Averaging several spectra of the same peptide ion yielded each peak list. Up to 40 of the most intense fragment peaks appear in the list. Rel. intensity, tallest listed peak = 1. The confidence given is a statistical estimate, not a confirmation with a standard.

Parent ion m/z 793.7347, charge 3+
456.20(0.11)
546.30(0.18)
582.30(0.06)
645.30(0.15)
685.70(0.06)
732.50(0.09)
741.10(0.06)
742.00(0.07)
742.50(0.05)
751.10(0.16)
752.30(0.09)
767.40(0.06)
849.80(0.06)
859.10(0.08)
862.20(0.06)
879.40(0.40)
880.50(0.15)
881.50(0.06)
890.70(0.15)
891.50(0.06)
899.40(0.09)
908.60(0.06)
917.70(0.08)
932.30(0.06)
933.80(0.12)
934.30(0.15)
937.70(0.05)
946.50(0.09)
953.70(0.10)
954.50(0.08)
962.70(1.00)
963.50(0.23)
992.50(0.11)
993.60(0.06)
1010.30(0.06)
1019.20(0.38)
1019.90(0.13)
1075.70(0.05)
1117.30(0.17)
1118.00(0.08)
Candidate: GATLIGSGIETMQQISM[Oxidation]VGNDLK
Match confidence: 0.99
Other contenders: none close
Formula: C99H171N27O36S2; Calculated monoisotopic mass: 2378.1821 Da; Share of listed intensity explained: 69%; Backbone bonds with an ion: 10 of 22; Order not fixed by the main ion series: G1-T3, G8-E10, T11-Q14, S16-M17, G19-K23
Explained peaks: 546.30 -> y5, 645.30 -> y6, 879.40 -> y8, 992.50 -> y9, 741.10 -> y13 2+, 890.70 -> y16 2+, 934.30 -> y17 2+, 962.70 -> y18 2+, 1019.20 -> y19 2+, 1075.70 -> y20 2+, 456.20 -> b5, 899.40 -> b10, 751.10 -> b15 2+, 917.70 -> b18 2+, 582.30 -> b7-H2O, 742.00 -> b15-H2O 2+, 908.60 -> b18-H2O 2+, 1117.30 -> b22 2+ or y21-H2O 2+, 880.50 -> y8 iso1, 993.60 -> y9 iso1

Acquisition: The sample originates from Escherichia coli. The spectra were recorded with CID fragmentation. Expect fragment mass errors of up to 0.5 m/z.